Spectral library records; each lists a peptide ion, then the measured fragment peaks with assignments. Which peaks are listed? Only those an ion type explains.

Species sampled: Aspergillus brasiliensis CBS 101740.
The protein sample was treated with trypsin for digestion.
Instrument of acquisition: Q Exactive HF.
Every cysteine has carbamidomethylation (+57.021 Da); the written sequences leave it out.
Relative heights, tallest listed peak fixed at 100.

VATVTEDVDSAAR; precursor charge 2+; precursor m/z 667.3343
143.118	19	a2+
171.112	31	b2+
173.128	30	internal TV-CO
175.118	13	y1+
201.123	16	internal TV
254.149	49	b3-H2O+
272.160	46	b3+
353.216	11	b4-H2O+
404.225	26	y4+
519.247	20	y5+
618.320	10	y6+
733.343	31	y7+
862.376	27	y8+
963.438	100	y9+
1062.502	27	y10+
1163.549	23	y11+
Probability correct: 99%

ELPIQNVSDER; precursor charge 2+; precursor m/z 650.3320
175.118	81	y1+
215.138	100	a2+
243.134	44	b2+
304.161	65	y2+
339.201	40	internal PIQ
506.217	48	y4+
529.266	72	y9++
719.335	47	y6+
847.383	86	y7+
960.465	65	y8+
1057.520	70	y9+
Probability correct: 99%